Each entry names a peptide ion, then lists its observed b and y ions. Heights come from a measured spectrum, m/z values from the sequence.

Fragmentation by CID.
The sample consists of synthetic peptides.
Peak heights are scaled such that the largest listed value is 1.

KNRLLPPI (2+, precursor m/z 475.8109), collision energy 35
229.155   0.20 (y2)
313.211   0.03 (b5++)
326.207   1.00 (y3)
361.737   0.23 (b6++)
399.246   0.04 (b3)
410.264   0.24 (b7++)
411.763   0.05 (y7++)
439.292   0.06 (y4)
512.330   0.02 (b4)
625.414   0.91 (b5)
722.467   0.12 (b6)
819.520   0.02 (b7)
822.520   0.08 (y7)

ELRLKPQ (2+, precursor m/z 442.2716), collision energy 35
147.076   0.05 (y1)
244.129   0.38 (y2)
320.711   0.01 (b5++)
369.237   0.19 (b6++)
372.224   0.04 (y3)
377.750   1.00 (y6++)
399.235   0.04 (b3)
485.308   0.04 (y4)
512.319   0.04 (b4)
640.414   0.38 (b5)
641.409   0.13 (y5)
737.467   0.01 (b6)

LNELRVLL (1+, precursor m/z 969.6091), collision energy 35
357.177   0.05 (b3)
470.261   0.05 (b4)
500.355   0.09 (y4)
613.440   1.00 (y5)
626.362   0.40 (b5)
725.430   0.17 (b6)
742.482   0.07 (y6)
838.515   0.49 (b7)
856.525   0.69 (y7)

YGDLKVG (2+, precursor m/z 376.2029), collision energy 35
175.108   0.10 (y2)
221.092   0.50 (b2)
289.153   0.02 (b5++)
303.203   0.20 (y3)
336.119   0.24 (b3)
338.687   0.20 (b6++)
416.287   0.32 (y4)
449.203   0.10 (b4)
531.314   0.95 (y5)
577.298   0.13 (b5)
588.335   1.00 (y6)
676.366   0.09 (b6)

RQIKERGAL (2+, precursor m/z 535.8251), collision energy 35
285.167   0.14 (b2)
398.251   0.50 (b3)
406.248   0.64 (b6++)
416.262   0.68 (y4)
434.759   0.23 (b7++)
457.775   0.18 (y8++)
526.346   1.00 (b4)
545.304   0.09 (y5)
655.389   0.41 (b5)
673.399   0.23 (y6)
786.483   0.27 (y7)
914.542   0.59 (y8)

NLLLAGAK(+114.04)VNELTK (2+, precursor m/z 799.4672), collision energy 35
228.134   0.02 (b2)
248.160   0.04 (y2)
341.218   0.37 (b3)
361.245   0.06 (y3)
454.302   0.12 (b4)
490.287   0.05 (y4)
497.806   0.05 (b9++)
525.340   0.13 (b5)
537.301   0.05 (y9++)
554.827   0.02 (b10++)
572.820   0.10 (y10++)
582.361   0.04 (b6)
604.330   0.28 (y5)
619.349   0.02 (b11++)
629.362   0.20 (y11++)
653.398   0.07 (b7)
685.904   0.41 (y12++)
703.398   0.29 (y6)
726.414   0.02 (b13++)
742.446   0.26 (y13++)
895.536   0.11 (b8)
945.536   0.28 (y7)
994.604   0.13 (b9)
1016.573   0.17 (y8)
1073.595   1.00 (y9)
1108.647   0.03 (b10)
1144.632   0.73 (y10)
1237.690   0.06 (b11)
1257.716   0.36 (y11)
1350.774   0.09 (b12)
1370.800   0.05 (y12)
1451.822   0.06 (b13)

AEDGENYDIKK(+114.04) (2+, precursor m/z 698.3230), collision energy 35
201.087   0.03 (b2)
261.156   0.38 (y1)
316.114   0.10 (b3)
373.135   0.04 (b4)
389.251   0.69 (y2)
447.738   0.02 (y6++)
502.178   0.89 (b5)
512.259   0.02 (y7++)
540.770   0.07 (y8++)
598.283   0.97 (y9++)
616.221   0.12 (b6)
617.362   0.76 (y4)
662.804   0.09 (y10++)
779.284   0.16 (b7)
780.425   0.55 (y5)
894.311   1.00 (b8)
1007.395   0.30 (b9)
1023.511   0.10 (y7)
1080.532   0.23 (y8)
1135.490   0.12 (b10)
1195.559   0.21 (y9)

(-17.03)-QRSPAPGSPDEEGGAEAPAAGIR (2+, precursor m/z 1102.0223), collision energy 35
355.172   0.02 (b3)
416.262   0.02 (y4)
523.262   0.08 (b5)
584.352   0.11 (y6)
620.315   0.01 (b6)
655.389   0.38 (y7)
677.337   0.03 (b7)
720.342   0.02 (y15++)
764.369   0.07 (b8)
784.431   0.04 (y8)
840.895   0.12 (y18++)
855.468   0.04 (y9)
861.421   0.02 (b9)
912.490   0.07 (y10)
958.424   0.05 (b21++)
969.511   0.44 (y11)
976.448   1.00 (b10)
1105.491   0.05 (b11)
1227.596   0.82 (y13)
1234.533   0.20 (b12)
1291.555   0.03 (b13)
1342.623   0.03 (y14)
1348.576   0.03 (b14)
1419.614   0.04 (b15)
1439.676   0.18 (y15)
1526.708   0.03 (y16)
1548.656   0.29 (b16)
1583.730   0.03 (y17)
1619.693   0.12 (b17)
1680.782   0.11 (y18)
1751.819   0.01 (y19)
1787.783   0.02 (b19)
1848.872   0.08 (y20)
1858.820   0.02 (b20)
1915.842   0.02 (b21)
1935.904   0.04 (y21)

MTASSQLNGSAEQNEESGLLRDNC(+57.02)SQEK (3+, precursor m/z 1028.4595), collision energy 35
391.165   0.02 (b4)
518.727   0.02 (y8++)
575.269   0.03 (y9++)
606.255   0.03 (b6)
631.812   0.01 (y10++)
651.277   0.01 (y5)
660.322   0.05 (y11++)
703.838   0.09 (y12++)
719.339   0.05 (b7)
765.320   0.06 (y6)
768.360   0.05 (y13++)
832.881   0.09 (y14++)
880.346   0.04 (y7)
890.404   0.15 (b9)
953.932   0.14 (y16++)
977.436   0.04 (b10)
1018.453   0.07 (y17++)
1048.473   0.02 (b11)
1053.971   0.34 (y18++)
1097.487   0.24 (y19++)
1102.516   0.02 (b21++)
1125.998   0.70 (y20++)
1160.030   0.04 (b22++)
1177.515   0.03 (b12)
1183.020   1.00 (y21++)
1239.562   0.66 (y22++)
1262.616   0.01 (y10)
1303.591   0.26 (y23++)
1305.574   0.02 (b13)
1319.637   0.02 (y11)
1340.582   0.01 (b25++)
1347.107   0.37 (y24++)
1390.623   0.26 (y25++)
1406.669   0.01 (y12)
1426.142   0.05 (y26++)
1469.133   0.03 (b27++)
1476.665   0.04 (y27++)
1677.702   0.01 (b16)

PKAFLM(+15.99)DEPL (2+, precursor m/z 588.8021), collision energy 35
226.155   0.04 (b2)
229.155   0.60 (y2)
297.192   0.01 (b3)
358.197   0.04 (y3)
410.207   0.11 (b7++)
444.261   0.10 (b4)
473.224   0.07 (y4)
474.728   0.21 (b8++)
523.255   0.81 (b9++)
540.276   0.03 (y9++)
557.345   0.64 (b5)
620.260   0.06 (y5)
704.380   0.17 (b6)
733.344   0.18 (y6)
819.407   0.21 (b7)
880.412   0.03 (y7)
948.450   1.00 (b8)
951.449   0.08 (y8)
1045.502   0.26 (b9)